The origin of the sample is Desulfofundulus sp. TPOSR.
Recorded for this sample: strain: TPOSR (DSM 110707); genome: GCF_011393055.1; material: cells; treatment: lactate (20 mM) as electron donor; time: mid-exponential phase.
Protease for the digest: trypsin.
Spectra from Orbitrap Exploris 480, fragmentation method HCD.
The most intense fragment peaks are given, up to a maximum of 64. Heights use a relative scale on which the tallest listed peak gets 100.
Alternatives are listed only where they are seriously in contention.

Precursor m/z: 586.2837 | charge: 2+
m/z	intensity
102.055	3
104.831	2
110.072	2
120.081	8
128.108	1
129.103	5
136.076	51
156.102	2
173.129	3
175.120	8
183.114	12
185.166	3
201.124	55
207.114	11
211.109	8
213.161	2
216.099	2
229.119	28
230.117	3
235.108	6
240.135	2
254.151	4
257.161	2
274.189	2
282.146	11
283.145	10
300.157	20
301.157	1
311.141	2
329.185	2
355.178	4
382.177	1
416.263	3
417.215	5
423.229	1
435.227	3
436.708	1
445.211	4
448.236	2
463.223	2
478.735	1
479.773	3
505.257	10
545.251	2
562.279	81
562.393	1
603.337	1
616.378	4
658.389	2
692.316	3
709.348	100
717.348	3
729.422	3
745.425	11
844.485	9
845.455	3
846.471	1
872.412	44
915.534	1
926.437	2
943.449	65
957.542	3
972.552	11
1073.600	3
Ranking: {"EVAYFGGC[Propionamide]VR": 0.99}
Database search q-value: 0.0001
Stretches of unproven order: E1-V2
What each peak is:
102.055,a1
120.081,imm(F)
136.076,imm(Y)
175.120,y1
201.124,a2
207.114,internal-AY-CO
211.109,b2-H2O
229.119,b2
235.108,internal-AY
257.161,y2-NH3
274.189,y2
282.146,b3-H2O
283.145,internal-YF-CO
300.157,b3
311.141,internal-YF
355.178,y6++
382.177,internal-AYF
435.227,a4
436.708,y7++
445.211,b4-H2O
448.236,y3
463.223,b4
505.257,y4
545.251,y5-NH3
562.279,y5
692.316,y6-NH3
709.348,y6
872.412,y7
943.449,y8